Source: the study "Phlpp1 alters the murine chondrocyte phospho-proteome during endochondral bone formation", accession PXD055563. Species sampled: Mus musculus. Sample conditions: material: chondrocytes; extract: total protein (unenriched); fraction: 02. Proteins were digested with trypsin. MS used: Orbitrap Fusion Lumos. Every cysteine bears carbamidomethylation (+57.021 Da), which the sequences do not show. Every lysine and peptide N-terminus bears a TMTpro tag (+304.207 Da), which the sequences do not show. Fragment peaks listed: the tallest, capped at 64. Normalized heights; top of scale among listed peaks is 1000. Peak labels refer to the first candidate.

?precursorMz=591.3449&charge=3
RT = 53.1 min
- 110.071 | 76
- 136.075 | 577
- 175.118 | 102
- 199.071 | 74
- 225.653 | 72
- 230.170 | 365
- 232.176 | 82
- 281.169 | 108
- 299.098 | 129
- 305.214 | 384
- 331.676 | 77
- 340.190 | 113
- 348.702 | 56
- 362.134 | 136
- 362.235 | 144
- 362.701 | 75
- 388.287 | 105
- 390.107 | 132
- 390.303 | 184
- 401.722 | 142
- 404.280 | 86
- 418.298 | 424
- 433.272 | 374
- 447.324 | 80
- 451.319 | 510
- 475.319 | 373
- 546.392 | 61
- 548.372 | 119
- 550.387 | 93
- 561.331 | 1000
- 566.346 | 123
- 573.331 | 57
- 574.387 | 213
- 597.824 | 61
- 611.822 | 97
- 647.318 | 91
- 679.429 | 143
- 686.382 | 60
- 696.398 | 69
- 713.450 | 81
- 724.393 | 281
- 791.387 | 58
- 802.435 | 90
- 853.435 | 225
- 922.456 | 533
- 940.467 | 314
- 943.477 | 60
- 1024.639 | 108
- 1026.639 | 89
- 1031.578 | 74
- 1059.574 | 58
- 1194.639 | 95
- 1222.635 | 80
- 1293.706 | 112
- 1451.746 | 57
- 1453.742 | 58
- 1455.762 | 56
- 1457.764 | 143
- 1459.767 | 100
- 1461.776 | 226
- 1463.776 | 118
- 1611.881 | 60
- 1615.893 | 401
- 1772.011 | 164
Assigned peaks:
136.08 imm Y
451.32 y(1)
305.21 intact tag
1772.01 prec
401.72 b(4)²⁺
611.82 b(8)²⁺
1194.64 a(8)
550.39 y(2)
802.44 b(4)
713.45 y(3)
1222.64 b(8)
1031.58 a(7)
943.48 b(6)-NH3
1059.57 b(7)
573.33 b(2)-NH3
Likeliest peptide: ERPDTGVYVK, probable, 90%
Mods: only the fixed ones
Chemical formula: C67[13C]14H132N16[15N]4O23
Precursor mass error: +0.2 ppm
Cleavages seen: 4 of 9
Source protein: Kinesin-like protein KIF3B (Kif3b, Q61771)
Location: 168-177
Species: Mus musculus
Neutral mass: 1771.013 Da
Order taken from the database: E1-D4, T5-V7